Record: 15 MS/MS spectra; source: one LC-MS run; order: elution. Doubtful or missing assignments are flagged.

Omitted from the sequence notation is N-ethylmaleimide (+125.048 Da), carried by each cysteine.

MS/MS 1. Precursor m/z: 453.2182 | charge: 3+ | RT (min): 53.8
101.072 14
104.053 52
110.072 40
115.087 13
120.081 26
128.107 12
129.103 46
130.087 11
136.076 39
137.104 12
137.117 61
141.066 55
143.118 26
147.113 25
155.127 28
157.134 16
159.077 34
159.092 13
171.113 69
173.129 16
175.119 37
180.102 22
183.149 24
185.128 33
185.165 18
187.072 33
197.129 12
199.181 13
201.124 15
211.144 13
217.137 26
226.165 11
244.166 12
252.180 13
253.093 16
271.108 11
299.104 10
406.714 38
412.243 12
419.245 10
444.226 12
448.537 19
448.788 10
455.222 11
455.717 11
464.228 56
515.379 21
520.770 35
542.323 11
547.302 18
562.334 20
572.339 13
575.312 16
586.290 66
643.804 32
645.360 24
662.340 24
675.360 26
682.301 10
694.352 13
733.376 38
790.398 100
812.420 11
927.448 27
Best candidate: ADMIDHQQLMR
Certainty: almost certain, 99%
Also possible: none
Elemental formula: C55H92N18O18S2 | Monoisotopic mass: 1356.6278 Da | Bond coverage: 9 of 10 | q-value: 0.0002
Peak labels: imm(Q) (101.072), imm(M) (104.053), imm(H) (110.072), a2 (159.077), y1 (175.119), b2 (187.072), y6^2+ (406.714), y3 (419.245), y7-18^2+ (455.222), y7-17^2+ (455.717), y7^2+ (464.228), y8^2+ (520.770), y4 (547.302), y9^2+ (586.290), y10^2+ (643.804), y5 (675.360), y6 (812.420), y7 (927.448)

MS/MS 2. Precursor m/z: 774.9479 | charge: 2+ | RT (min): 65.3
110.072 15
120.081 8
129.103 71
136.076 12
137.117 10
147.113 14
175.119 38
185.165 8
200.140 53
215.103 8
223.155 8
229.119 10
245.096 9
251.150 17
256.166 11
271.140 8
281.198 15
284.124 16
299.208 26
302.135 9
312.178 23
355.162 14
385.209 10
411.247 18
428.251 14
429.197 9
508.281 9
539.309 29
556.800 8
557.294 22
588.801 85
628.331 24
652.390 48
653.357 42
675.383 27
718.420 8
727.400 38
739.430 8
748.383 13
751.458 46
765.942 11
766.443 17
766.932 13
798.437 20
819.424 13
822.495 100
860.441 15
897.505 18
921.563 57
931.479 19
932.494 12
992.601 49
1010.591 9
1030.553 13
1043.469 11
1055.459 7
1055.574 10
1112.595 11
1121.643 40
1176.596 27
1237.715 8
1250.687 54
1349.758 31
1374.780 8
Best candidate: AKVEEAVAVLQVHR
Certainty: almost certain, 99%
Also possible: none
Elemental formula: C68H117N21O20 | Monoisotopic mass: 1547.8784 Da | Bond coverage: 13 of 13 | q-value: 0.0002
Peak labels: imm(H) (110.072), y1 (175.119), b2 (200.140), int(VE) (229.119), b3-18 (281.198), b3 (299.208), y2 (312.178), y3 (411.247), b4 (428.251), int(VEEA) (429.197), y4 (539.309), b5 (557.294), b6 (628.331), y5 (652.390), y12^2+ (675.383), b7 (727.400), y13^2+ (739.430), y6 (751.458), p-18^2+ (765.942), p-18^2+ isotope (766.443), b8 (798.437), y7 (822.495), b9 (897.505), y8 (921.563), y9 (992.601), b10 (1010.591), y10 (1121.643), b12 (1237.715), y11 (1250.687), y12 (1349.758), b13 (1374.780)

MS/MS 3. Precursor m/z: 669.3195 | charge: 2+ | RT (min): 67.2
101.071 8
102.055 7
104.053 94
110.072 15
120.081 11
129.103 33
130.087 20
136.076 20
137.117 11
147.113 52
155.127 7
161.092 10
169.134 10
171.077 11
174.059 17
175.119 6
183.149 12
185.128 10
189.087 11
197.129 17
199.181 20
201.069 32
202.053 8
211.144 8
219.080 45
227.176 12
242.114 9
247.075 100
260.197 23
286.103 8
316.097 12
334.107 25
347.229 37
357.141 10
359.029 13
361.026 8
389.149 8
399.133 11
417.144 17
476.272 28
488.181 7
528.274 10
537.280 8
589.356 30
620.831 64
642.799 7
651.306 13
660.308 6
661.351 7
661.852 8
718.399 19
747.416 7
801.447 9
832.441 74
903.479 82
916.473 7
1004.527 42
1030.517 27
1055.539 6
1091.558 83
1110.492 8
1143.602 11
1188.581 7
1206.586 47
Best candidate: MDSTANELESIK
Certainty: almost certain, 99%
Also possible: none
Elemental formula: C54H92N14O23S | Monoisotopic mass: 1336.6180 Da | Bond coverage: 11 of 11 | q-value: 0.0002
Peak labels: imm(E) (102.055), imm(M) (104.053), y1-18 (129.103), y1-17 (130.087), y1 (147.113), int(ST-28) (161.092), int(ST-18) (171.077), int(ST) (189.087), a2 (219.080), b2 (247.075), y2 (260.197), b3-18 (316.097), b3 (334.107), y3 (347.229), b4-18 (417.144), y4 (476.272), b5-18 (488.181), y10-18^2+ (537.280), y5 (589.356), p-18^2+ (660.308), y6 (718.399), y7 (832.441), y8 (903.479), y9 (1004.527), y10 (1091.558), y11-18 (1188.581), y11 (1206.586)

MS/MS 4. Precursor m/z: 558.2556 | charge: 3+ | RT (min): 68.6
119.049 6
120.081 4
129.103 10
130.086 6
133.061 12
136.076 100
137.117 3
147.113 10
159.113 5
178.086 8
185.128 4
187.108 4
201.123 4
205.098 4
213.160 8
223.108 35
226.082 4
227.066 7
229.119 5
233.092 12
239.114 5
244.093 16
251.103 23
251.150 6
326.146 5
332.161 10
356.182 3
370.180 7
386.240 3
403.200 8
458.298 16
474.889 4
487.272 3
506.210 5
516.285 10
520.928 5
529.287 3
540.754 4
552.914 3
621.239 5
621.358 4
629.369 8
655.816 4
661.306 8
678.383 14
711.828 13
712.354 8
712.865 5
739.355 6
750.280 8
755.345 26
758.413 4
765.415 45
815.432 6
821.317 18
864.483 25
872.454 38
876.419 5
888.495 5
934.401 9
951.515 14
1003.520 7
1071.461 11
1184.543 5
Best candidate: YSTHLHLAEDCMK
Certainty: almost certain, 99%
Also possible: none
Elemental formula: C72H109N19O23S2 | Monoisotopic mass: 1671.7385 Da | Bond coverage: 11 of 12 | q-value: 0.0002
Peak labels: y1-18 (129.103), y1-17 (130.086), imm(Y) (136.076), y1 (147.113), int(LA) (185.128), a2 (223.108), b2-18 (233.092), int(TH) (239.114), b2 (251.103), int(HL) (251.150), int(STH) (326.146), b6^2+ (370.180), y11^3+ (474.889), y3 (506.210), y4 (621.239), y10^2+ (661.306), y11^2+ (711.828), b6 (739.355), y5 (750.280), y12^2+ (755.345), y6 (821.317), y7 (934.401), y8 (1071.461), y9 (1184.543)
Probably mixed in: YSVSGYPTLK, charge 2, m/z 557.79; its peaks: y4 (458.298), y5 (621.358), y6 (678.383), y7 (765.415), y8 (864.483), y9 (951.515)

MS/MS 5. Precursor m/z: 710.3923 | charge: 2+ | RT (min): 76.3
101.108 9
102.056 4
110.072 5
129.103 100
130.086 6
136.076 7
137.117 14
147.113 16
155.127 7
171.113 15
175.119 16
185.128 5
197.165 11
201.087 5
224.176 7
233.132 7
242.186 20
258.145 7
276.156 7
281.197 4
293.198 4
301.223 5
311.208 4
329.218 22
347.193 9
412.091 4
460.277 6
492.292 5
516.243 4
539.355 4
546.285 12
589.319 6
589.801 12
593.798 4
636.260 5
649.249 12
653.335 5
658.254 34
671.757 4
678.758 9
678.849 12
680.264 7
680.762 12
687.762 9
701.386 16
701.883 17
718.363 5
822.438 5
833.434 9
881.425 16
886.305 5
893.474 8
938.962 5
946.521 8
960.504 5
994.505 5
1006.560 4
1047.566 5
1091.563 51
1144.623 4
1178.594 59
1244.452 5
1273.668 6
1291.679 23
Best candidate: KLSPIYEELAEK
Certainty: almost certain, 99%
Also possible: none
Elemental formula: C65H106N14O21 | Monoisotopic mass: 1418.7657 Da | Bond coverage: 11 of 11 | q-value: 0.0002
Peak labels: a1 (101.108), imm(E) (102.056), y1-18 (129.103), y1-17 (130.086), imm(Y) (136.076), y1 (147.113), int(LA) (185.128), int(AE) (201.087), b2-18 (224.176), b2 (242.186), y2-18 (258.145), y2 (276.156), a3 (301.223), b3-18 (311.208), b3 (329.218), y3 (347.193), y4 (460.277), b5 (539.355), y9^2+ (546.285), y5 (589.319), y10^2+ (589.801), p-18^2+ (701.386), p-17^2+ (701.883), y6 (718.363), y7 (881.425), b8 (960.504), y8 (994.505), y9 (1091.563), b10 (1144.623), y10 (1178.594), b11 (1273.668), y11 (1291.679)

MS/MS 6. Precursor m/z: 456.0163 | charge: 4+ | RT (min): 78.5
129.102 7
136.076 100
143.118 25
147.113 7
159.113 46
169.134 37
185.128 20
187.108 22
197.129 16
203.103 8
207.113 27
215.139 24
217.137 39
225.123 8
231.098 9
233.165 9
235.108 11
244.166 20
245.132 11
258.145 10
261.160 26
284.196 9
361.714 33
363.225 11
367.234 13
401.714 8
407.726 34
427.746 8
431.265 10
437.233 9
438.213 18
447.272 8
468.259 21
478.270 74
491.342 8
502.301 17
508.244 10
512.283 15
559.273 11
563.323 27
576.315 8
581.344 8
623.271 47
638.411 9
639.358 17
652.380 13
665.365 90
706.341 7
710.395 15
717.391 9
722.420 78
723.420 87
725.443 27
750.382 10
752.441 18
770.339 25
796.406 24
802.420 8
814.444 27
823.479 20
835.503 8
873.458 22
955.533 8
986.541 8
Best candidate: YAARPATAALIPLHVEK
Certainty: highly likely, 90%
Also possible: none
Elemental formula: C84H137N23O22 | Monoisotopic mass: 1820.0309 Da | Bond coverage: 7 of 16 | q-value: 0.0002
Peak labels: y1-18 (129.102), imm(Y) (136.076), y1 (147.113), a2 (207.113), b2 (235.108), y2-18 (258.145), y6^2+ (361.714), b8^2+ (401.714), b9^2+ (437.233), int(PLHV) (447.272), y4 (512.283), int(PLHVE) (576.315), y6 (722.420), b8 (802.420), y7 (835.503), b9 (873.458), b10 (986.541)

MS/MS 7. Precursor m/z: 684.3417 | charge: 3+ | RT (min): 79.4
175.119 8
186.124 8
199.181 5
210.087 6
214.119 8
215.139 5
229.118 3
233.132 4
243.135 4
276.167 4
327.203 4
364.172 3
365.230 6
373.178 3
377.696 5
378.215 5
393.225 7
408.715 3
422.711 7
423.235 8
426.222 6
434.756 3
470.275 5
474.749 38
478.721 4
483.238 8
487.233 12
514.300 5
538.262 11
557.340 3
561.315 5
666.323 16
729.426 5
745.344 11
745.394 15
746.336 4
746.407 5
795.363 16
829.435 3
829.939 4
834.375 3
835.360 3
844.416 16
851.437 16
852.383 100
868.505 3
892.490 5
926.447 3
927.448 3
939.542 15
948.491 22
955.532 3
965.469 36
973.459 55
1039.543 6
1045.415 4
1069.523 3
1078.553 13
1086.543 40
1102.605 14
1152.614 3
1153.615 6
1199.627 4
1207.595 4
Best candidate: KGESQTNVEIIGEQDFTR
Certainty: almost certain, 99%
Also possible: none
Elemental formula: C86H139N25O33 | Monoisotopic mass: 2049.9967 Da | Bond coverage: 12 of 17 | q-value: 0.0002
Peak labels: y1 (175.119), b2 (186.124), int(NV) (214.119), int(EI-28) (215.139), int(VE) (229.118), int(EI) (243.135), y2 (276.167), b7-18^2+ (364.172), b7^2+ (373.178), b8^2+ (422.711), y3 (423.235), b9-17^2+ (478.721), y8^2+ (483.238), b9^2+ (487.233), y4 (538.262), y5 (666.323), b7 (745.344), y6 (795.363), y7-18 (834.375), y7-17 (835.360), b8 (844.416), y7 (852.383), y8 (965.469), b9 (973.459), b10-17 (1069.523), y9 (1078.553), b10 (1086.543), b11 (1199.627), y10 (1207.595)
Probably mixed in: ALAHPAPPLAYPPHDDVIR, charge 3, m/z 684.03; its peaks: b4 (393.225), b6 (561.315), y7 (851.437), b9 (868.505), b10 (939.542), y8 (948.491), b11 (1102.605)

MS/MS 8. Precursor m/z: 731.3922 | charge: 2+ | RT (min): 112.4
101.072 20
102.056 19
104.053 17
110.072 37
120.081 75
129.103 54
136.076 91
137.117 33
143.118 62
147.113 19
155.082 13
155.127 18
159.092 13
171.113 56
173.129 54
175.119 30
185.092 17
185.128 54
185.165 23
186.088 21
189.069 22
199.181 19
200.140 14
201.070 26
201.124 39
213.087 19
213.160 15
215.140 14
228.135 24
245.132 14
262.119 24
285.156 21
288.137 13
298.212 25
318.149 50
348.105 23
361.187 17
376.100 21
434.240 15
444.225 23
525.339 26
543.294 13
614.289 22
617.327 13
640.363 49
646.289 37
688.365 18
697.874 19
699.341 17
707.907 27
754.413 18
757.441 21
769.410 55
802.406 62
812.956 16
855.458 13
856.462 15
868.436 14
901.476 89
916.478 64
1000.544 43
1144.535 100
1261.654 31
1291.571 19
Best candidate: SLGGFVVNAELEAR
Certainty: almost certain, 99%
Also possible: none
Elemental formula: C64H104N18O21 | Monoisotopic mass: 1460.7623 Da | Bond coverage: 7 of 13 | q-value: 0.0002
Peak labels: imm(E) (102.056), imm(F) (120.081), a2 (173.129), y1 (175.119), b2 (201.124), int(LGG) (228.135), int(GGF) (262.119), int(VNA) (285.156), int(GGFV) (361.187), b5-18 (444.225), b6-18 (543.294), y5 (617.327), y6 (688.365), y7 (802.406), y8 (901.476), y9 (1000.544), y12 (1261.654)

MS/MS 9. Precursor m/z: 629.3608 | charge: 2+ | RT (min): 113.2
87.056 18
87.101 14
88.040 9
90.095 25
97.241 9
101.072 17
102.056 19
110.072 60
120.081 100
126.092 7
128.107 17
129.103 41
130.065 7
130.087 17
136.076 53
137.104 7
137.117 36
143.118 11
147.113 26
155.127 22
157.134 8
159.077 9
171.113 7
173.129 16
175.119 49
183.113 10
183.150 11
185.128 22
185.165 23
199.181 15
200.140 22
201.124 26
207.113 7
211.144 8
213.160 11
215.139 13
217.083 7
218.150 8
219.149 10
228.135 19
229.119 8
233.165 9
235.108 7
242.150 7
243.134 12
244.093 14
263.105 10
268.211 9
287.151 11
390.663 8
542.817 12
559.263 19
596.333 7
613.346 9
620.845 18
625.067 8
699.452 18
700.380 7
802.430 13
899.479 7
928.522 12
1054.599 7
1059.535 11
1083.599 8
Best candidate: SEALGTLQVLAR
Certainty: about even, 40%
Also possible: another sequence or form - about even, 60%
Peak labels: imm(Q) (101.072), imm(E) (102.056), y1 (175.119), b2 (217.083), b6 (559.263), p-17^2+ (620.845), y6 (699.452), b9 (899.479), b11 (1083.599)

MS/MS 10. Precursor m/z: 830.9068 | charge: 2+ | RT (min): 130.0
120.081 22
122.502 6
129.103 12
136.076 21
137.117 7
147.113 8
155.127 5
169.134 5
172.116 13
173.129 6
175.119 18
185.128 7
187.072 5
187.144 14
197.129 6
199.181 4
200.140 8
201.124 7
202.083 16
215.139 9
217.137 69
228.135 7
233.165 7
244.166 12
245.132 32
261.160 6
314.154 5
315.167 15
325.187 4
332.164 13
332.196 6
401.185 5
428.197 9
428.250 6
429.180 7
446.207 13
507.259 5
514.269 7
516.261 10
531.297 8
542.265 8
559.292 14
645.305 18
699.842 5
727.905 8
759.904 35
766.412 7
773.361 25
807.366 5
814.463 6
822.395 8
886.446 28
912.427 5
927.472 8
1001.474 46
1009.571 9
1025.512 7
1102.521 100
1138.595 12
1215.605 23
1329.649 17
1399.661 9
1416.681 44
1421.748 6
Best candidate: MLSNLTDLQECIR
Certainty: almost certain, 99%
Also possible: none
Elemental formula: C69H117N19O24S2 | Monoisotopic mass: 1659.7960 Da | Bond coverage: 10 of 12 | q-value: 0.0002
Peak labels: int(LS-28) (173.129), y1 (175.119), int(LT-28) (187.144), int(LT-18) (197.129), int(NL-28) (200.140), int(LS) (201.124), int(SN) (202.083), int(LT) (215.139), a2 (217.137), int(NL) (228.135), b2 (245.132), b3-18 (314.154), int(LSN) (315.167), b3 (332.164), b4-18 (428.197), int(LSNL) (428.250), b4-17 (429.180), b4 (446.207), y3 (516.261), a5 (531.297), b5-17 (542.265), b5 (559.292), y4 (645.305), y11-18^2+ (699.842), y5 (773.361), p-17^2+ (822.395), y6 (886.446), y7 (1001.474), y8 (1102.521), y9 (1215.605), y10 (1329.649), y11-17 (1399.661), y11 (1416.681)

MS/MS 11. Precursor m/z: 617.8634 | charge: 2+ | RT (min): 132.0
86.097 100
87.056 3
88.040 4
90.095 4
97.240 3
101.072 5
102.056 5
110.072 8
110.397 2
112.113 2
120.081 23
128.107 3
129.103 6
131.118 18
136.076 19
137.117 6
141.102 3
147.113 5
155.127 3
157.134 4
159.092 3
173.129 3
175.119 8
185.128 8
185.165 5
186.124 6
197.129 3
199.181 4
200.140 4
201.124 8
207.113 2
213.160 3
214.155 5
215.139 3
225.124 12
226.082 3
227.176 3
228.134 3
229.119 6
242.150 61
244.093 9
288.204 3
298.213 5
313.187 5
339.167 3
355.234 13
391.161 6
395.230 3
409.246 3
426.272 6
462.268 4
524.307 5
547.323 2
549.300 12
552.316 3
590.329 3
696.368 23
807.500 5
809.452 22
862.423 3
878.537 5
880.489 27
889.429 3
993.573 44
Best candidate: LQLALFSSLSR
Certainty: almost certain, 99%
Also possible: none
Elemental formula: C56H95N15O16 | Monoisotopic mass: 1233.7081 Da | Bond coverage: 7 of 10 | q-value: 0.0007
Peak labels: imm(L/I) (86.097), imm(Q) (101.072), imm(F) (120.081), int(LA-28) (157.134), int(SL-28) (173.129), y1 (175.119), int(LA) (185.128), int(SL) (201.124), a2 (214.155), b2-17 (225.124), b2 (242.150), int(LAL) (298.213), int(QLA) (313.187), b3 (355.234), b4-17 (409.246), b4 (426.272), y4 (462.268), y5 (549.300), y10-18^2+ (552.316), y6 (696.368), y7 (809.452), y8 (880.489), y9 (993.573)

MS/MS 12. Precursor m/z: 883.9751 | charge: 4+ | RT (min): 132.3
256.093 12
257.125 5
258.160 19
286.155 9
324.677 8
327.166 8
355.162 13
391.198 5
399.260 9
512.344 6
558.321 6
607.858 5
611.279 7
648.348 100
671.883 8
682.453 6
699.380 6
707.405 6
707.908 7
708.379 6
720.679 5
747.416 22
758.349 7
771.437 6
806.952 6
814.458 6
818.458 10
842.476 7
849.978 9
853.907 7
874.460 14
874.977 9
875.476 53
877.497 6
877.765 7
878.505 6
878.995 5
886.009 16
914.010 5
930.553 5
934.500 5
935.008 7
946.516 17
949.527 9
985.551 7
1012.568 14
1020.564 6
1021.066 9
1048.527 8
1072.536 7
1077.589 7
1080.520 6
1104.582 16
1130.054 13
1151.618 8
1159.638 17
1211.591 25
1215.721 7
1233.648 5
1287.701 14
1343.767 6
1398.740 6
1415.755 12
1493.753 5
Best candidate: WVPQVRPPAAIQGVQAGAAAAGGFQGTAGAVPTQFR
Certainty: highly likely, 90%
Also possible: none
Elemental formula: C159H246N48O44 | Monoisotopic mass: 3531.8488 Da | Bond coverage: 14 of 35 | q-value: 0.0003
Peak labels: int(QAG) (257.125), a2 (258.160), b2 (286.155), y5^2+ (324.677), int(PTQ) (327.166), y5 (648.348), y6 (747.416), b15^2+ (814.458), y7 (818.458), b16^2+ (849.978), y8 (875.476), b18^2+ (914.010), y9 (946.516), b19^2+ (949.527), b21^2+ (1020.564), b21^2+ isotope (1021.066), b23^2+ (1077.589), y11 (1104.582), b12 (1343.767), y15 (1493.753)

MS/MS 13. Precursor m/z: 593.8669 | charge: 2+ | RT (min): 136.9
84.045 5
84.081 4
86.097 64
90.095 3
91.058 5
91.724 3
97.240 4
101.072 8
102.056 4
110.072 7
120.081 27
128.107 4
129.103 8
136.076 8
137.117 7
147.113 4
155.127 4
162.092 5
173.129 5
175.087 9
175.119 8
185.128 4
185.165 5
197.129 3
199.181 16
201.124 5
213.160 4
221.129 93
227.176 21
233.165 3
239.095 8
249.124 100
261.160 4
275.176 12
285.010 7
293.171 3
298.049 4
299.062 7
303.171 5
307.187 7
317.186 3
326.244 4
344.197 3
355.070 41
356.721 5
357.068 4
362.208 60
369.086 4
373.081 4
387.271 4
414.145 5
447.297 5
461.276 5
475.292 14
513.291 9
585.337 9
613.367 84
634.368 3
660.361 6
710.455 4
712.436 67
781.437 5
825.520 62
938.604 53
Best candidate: TFLIVPELVR
Certainty: almost certain, 99%
Also possible: none
Elemental formula: C57H95N13O14 | Monoisotopic mass: 1185.7121 Da | Bond coverage: 6 of 9 | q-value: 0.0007
Peak labels: imm(E-18) (84.045), imm(L/I) (86.097), imm(E) (102.056), imm(F) (120.081), y1 (175.119), int(IV-28) (185.165), int(VP) (197.129), int(LI-28) (199.181), int(IV) (213.160), a2 (221.129), int(LI) (227.176), int(FL-28) (233.165), b2 (249.124), int(FL) (261.160), y5^2+ (307.187), int(LIV) (326.244), b3-18 (344.197), y6^2+ (356.721), b3 (362.208), y3 (387.271), a4 (447.297), b4 (475.292), y5 (613.367), y6 (712.436), y7 (825.520), y8 (938.604)

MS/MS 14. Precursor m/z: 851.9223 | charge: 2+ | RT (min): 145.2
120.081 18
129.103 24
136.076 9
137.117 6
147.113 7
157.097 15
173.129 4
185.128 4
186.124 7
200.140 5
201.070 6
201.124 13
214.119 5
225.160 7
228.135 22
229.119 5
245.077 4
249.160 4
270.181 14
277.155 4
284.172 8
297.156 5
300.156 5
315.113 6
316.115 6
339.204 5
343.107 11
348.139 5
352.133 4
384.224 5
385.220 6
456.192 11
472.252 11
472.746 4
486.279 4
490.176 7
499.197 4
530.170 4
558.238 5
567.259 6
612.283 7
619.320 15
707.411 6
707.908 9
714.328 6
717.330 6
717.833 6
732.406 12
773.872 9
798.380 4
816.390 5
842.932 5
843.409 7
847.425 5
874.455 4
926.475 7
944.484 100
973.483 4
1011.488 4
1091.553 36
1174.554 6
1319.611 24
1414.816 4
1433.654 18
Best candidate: GVLNCFPDIFSTHK
Certainty: almost certain, 99%
Also possible: none
Elemental formula: C78H115N19O22S | Monoisotopic mass: 1701.8185 Da | Bond coverage: 12 of 13 | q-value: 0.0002
Peak labels: imm(F) (120.081), a2 (129.103), y1 (147.113), b2 (157.097), int(LN-28) (200.140), int(DI-28) (201.124), int(LN) (228.135), int(DI) (229.119), b3 (270.181), y2 (284.172), int(NC-28) (315.113), int(NC) (343.107), b4 (384.224), y3 (385.220), int(LNC) (456.192), y4 (472.252), y8^2+ (472.746), int(NCF) (490.176), b5 (612.283), y5 (619.320), y11^2+ (717.330), y11^2+ isotope (717.833), y6 (732.406), y12^2+ (773.872), p-17^2+ (843.409), y7 (847.425), y8-18 (926.475), y8 (944.484), y9 (1091.553), y10 (1319.611), y11 (1433.654)

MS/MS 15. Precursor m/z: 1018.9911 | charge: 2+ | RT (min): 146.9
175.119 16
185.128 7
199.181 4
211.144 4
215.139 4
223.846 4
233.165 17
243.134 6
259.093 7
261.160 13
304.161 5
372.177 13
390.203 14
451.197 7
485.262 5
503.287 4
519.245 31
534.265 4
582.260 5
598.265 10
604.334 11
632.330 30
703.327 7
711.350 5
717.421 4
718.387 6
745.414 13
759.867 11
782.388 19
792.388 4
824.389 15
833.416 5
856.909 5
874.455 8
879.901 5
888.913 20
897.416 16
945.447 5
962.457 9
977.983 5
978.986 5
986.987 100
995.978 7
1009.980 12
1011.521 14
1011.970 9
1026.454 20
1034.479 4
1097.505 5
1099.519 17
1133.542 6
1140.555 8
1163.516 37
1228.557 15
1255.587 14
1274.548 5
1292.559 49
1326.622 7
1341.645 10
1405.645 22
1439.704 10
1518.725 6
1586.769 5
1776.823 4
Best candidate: FIEELIEHEDALFM(ox)ER
Certainty: almost certain, 99%
Also possible: none
Elemental formula: C91H137N21O30S | Monoisotopic mass: 2035.9561 Da | Bond coverage: 15 of 15 | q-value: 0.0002
Peak labels: y1 (175.119), int(AL) (185.128), int(IE-28) (215.139), a2 (233.165), int(IE) (243.134), int(EE) (259.093), b2 (261.160), y2 (304.161), int(IEE) (372.177), b3 (390.203), y3 (451.197), int(IEEL) (485.262), b4 (519.245), y4-64 (534.265), y9^2+ (582.260), y4 (598.265), a5 (604.334), b5 (632.330), y11^2+ (703.327), y5 (711.350), a6 (717.421), y6-64 (718.387), b6 (745.414), y12^2+ (759.867), y6 (782.388), y13-64^2+ (792.388), y13^2+ (824.389), y7-64 (833.416), y14-64^2+ (856.909), b7 (874.455), y14-18^2+ (879.901), y14^2+ (888.913), y7 (897.416), y15^2+ (945.447), y8-64 (962.457), p-64^2+ (986.987), p-18^2+ (1009.980), b8 (1011.521), y8 (1026.454), y9-64 (1099.519), b9 (1140.555), y9 (1163.516), y10-64 (1228.557), b10 (1255.587), y10-18 (1274.548), y10 (1292.559), b11 (1326.622), y11-64 (1341.645), y11 (1405.645), b12 (1439.704), y12 (1518.725), b13 (1586.769), y14 (1776.823)

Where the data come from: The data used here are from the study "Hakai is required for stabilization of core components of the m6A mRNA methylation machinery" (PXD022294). Organism: Drosophila melanogaster. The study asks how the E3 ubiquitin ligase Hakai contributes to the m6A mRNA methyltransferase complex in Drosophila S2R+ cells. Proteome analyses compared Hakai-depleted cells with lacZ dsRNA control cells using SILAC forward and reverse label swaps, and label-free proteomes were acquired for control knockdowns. Recorded for this sample: strain: S2R+; material: cells; silac mix: Hakai knockdown (heavy) vs lacZ control knockdown (light), forward. The protease used was trypsin. Setup: Q Exactive Plus, HCD.